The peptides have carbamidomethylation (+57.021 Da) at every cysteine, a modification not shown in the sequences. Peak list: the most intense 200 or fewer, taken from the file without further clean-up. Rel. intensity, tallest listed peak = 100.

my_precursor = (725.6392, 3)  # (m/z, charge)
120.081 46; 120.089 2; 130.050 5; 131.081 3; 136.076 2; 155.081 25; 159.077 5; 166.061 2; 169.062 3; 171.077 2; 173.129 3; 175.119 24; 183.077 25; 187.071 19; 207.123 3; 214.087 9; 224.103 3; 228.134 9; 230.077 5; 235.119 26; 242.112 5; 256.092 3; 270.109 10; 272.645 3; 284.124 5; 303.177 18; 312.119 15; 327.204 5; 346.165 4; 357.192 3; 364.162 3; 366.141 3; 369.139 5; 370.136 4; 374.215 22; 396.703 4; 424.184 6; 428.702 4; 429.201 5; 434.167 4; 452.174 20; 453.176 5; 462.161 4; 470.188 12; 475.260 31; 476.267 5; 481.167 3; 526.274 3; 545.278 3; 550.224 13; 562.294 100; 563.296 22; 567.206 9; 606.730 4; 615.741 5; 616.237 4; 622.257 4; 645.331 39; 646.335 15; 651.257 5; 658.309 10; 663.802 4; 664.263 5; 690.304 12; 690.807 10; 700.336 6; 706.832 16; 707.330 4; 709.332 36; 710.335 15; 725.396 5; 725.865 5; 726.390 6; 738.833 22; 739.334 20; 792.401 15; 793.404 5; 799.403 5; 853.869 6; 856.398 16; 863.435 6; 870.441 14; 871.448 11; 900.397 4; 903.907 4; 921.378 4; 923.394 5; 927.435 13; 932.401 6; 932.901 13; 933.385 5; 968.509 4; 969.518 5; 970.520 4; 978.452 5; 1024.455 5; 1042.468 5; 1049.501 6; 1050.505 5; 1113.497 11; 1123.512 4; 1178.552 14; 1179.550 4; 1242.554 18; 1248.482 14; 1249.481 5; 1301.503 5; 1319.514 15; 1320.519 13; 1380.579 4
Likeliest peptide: [-17.0265]-QAEGTDNPHEADAFM[+15.9949]STAQR
Probability correct: 99%
Molecular formula: C88H131N27O36S
Precursor mass error: -0.6 ppm
Matched intensity: 81%
Order not shown by the fragments: Q1-A2, D6-N7
Identified fragments:
| m/z | ion |
|---|---|
| 562.294 | y5 |
| 120.081 | imm. F |
| 645.331 | y6-CH4SO |
| 709.332 | y6 |
| 475.260 | y4 |
| 235.119 | internal-PH |
| 155.081 | a2 |
| 183.077 | b2 |
| 175.119 | y1 |
| 563.296 | y5 iso1 |
| 374.215 | y3 |
| 738.833 | y13++ |
| 739.334 | y13++ iso1 |
| 452.174 | b5-H2O |
| 187.071 | internal-EG |
| 303.177 | y2 |
| 1242.554 | y11 |
| 706.832 | y13-CH4SO++ |
| 856.398 | y7 |
| 792.401 | y7-CH4SO |
| 1319.514 | b13 |
| 646.335 | y6-CH4SO iso1 |
| 710.335 | y6 iso1 |
| 312.119 | b3 |
| 1248.482 | b12 |
| 1178.552 | y11-CH4SO |
| 1320.519 | b13 iso1 |
| 550.224 | internal-PHEAD |
| 932.901 | y17++ iso1 |
| 927.435 | y8 |
| 470.188 | b5 |
| 690.304 | y12++ |
| 1113.497 | y10 |
| 690.807 | y12++ iso1 |
| 658.309 | y12-CH4SO++ |
| 932.401 | y17++ |
| 863.435 | y8-CH4SO |
| 1049.501 | y10-CH4SO |
| 1050.505 | y10-CH4SO iso1 |
| 1042.468 | y9 |
| 1249.481 | b12 iso1 |
| 284.124 | a3 |
| 923.394 | y17-H2O++ |
| 453.176 | internal-HEAD |
| 369.139 | b4 |
| 651.257 | b13-H2O++ |
| 978.452 | y9-CH4SO |
| 1024.455 | y9-H2O |
| 230.077 | internal-DN |
| 1301.503 | b13-H2O |
| 159.077 | internal-GT |
| 793.404 | y7-CH4SO iso1 |
| 476.267 | y4 iso1 |
| 615.741 | b12-H2O++ |
| 900.397 | y17-CH4SO++ |
| 1179.550 | y11-CH4SO iso1 |
| 428.702 | y7++ |
| 616.237 | b12-H2O++ iso1 |
| 707.330 | y13-CH4SO++ iso1 |
| 346.165 | y6-H2O++ |
| 396.703 | y7-CH4SO++ |
| 364.162 | internal-PHE |
| 357.192 | y3-NH3 |
| 169.062 | internal-EG-H2O |
| 272.645 | y5-H2O++ |
| 207.123 | internal-PH-CO |
| 131.081 | internal-GT-CO |

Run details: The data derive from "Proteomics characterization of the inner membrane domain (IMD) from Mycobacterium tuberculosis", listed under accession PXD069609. The sample was taken from Mycobacterium tuberculosis TBR27. Recorded for this sample: material: inner membrane domain fraction; medium: Middlebrook 7H9 with OADC. Protease for the digest: trypsin. Acquisition was done on Q Exactive.